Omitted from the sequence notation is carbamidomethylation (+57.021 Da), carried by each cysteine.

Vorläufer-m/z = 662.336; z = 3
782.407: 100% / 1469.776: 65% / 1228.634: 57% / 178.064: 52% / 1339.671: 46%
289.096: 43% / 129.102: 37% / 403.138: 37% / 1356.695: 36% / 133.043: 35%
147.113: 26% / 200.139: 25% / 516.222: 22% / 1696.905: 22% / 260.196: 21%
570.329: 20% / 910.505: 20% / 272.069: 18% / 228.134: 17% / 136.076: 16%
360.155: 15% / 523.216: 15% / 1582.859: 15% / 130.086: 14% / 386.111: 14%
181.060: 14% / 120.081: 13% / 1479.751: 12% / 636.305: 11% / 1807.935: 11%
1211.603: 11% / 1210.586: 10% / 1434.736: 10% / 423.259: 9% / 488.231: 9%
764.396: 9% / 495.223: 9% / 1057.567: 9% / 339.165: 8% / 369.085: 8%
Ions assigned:
147.113 y1+
260.196 y2+
423.259 y3+
570.329 y4+
782.407 y6+
910.505 y7+
1057.567 y8+
1228.634 y10+
1356.695 y11+
1469.776 y12+
1582.859 y13+
1696.905 y14+
289.096 b2+
403.138 b3+
516.222 b4+
129.102 y1-H2O+
130.086 y1-NH3+
764.396 y6-H2O+
1211.603 y10-NH3+
1339.671 y11-NH3+
1807.935 y15-NH3+
272.069 b2-NH3+
386.111 b3-NH3+
133.043 a1+
488.231 a4+
200.139 NI-CO internal
228.134 NI internal
360.155 PDF internal
523.216 PDFY internal
636.305 PDFYL internal
120.081 immonium F
136.076 immonium Y
Proposed sequence: CQNILQGNFKPDFYLK (0.99)
Elemental formula: C91H137N23O25S | Backbone bonds with an ion: 12 of 15 | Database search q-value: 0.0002 | Precursor neutral mass: 1983.986 Da | Stretches of unproven order: C1-Q2, G7-N8, P11-D12

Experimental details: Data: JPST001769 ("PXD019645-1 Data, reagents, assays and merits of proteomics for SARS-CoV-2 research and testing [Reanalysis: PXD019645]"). Proteolysis was carried out with trypsin. Measured on Orbitrap Fusion Lumos.